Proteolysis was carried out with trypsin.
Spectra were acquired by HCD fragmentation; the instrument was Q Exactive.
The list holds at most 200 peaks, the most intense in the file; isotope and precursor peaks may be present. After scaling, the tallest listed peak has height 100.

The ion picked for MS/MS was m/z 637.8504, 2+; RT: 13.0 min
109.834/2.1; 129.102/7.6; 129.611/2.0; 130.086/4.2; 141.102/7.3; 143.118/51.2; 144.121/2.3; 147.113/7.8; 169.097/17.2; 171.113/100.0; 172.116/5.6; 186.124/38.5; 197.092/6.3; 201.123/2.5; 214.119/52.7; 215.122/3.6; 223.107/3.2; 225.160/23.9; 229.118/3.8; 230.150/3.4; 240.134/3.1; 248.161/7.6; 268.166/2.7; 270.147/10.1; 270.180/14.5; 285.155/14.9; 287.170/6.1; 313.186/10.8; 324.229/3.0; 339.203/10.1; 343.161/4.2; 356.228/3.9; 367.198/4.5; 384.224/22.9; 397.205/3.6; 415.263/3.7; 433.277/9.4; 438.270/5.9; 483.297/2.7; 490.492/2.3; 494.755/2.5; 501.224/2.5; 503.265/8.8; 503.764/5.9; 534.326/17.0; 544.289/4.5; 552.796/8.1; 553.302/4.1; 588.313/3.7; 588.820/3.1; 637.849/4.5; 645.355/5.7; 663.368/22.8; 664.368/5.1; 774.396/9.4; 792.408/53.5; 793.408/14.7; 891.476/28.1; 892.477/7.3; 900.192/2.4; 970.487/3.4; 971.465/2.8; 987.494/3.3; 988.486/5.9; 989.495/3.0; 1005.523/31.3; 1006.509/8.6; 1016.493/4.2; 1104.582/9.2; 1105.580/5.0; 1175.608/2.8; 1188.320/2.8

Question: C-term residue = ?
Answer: Lysine (K).

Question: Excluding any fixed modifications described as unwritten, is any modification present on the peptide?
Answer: Yes, the peptide is modified: carbamidomethylation on K9.

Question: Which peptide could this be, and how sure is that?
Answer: {"VAVNVEETK[Carbamidomethyl]TK": 0.90}

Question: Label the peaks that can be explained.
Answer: 147.113 is y1, 248.161 is y2, 433.277 is y3, 534.326 is y4, 663.368 is y5, 792.408 is y6, 891.476 is y7, 1005.523 is y8, 503.265 is y8++, 1104.582 is y9, 552.796 is y9++, 588.313 is y10++, 171.113 is b2, 270.180 is b3, 384.224 is b4, 483.297 is b5, 129.102 is y1-H2O, 130.086 is y1-NH3, 230.150 is y2-H2O, 415.263 is y3-H2O, 645.355 is y5-H2O, 774.396 is y6-H2O, 988.486 is y8-NH3, 494.755 is y8-NH3++, 544.289 is y9-NH3++, 367.198 is b4-NH3, 143.118 is a2, 356.228 is a4, 637.849 is precursor++, 186.124 is int(VN-CO), 201.123 is int(VE-CO), 214.119 is int(VN), 229.118 is int(VE), 285.155 is int(AVN), 287.170 is int(TK[Carbamidomethyl]), 313.186 is int(VNV), 343.161 is int(NVE), 144.121 is a2 isotope, 172.116 is b2 isotope, 215.122 is int(VN) isotope, 503.764 is y8++ isotope, 553.302 is y9++ isotope, 588.820 is y10++ isotope, 664.368 is y5 isotope, 793.408 is y6 isotope, 892.477 is y7 isotope, 989.495 is y8-NH3 isotope, 1105.580 is y9 isotope

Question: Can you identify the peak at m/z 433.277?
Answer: The m/z 433.277 peak is y3, meaning the last 3 residues (KTK), charge 1+.

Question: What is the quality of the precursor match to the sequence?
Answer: The error is -1.2 ppm relative to the theoretical m/z of 637.8512.

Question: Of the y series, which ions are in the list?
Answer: y1, y2, y3, y4, y5, y6, y7, y8, y9 and y10.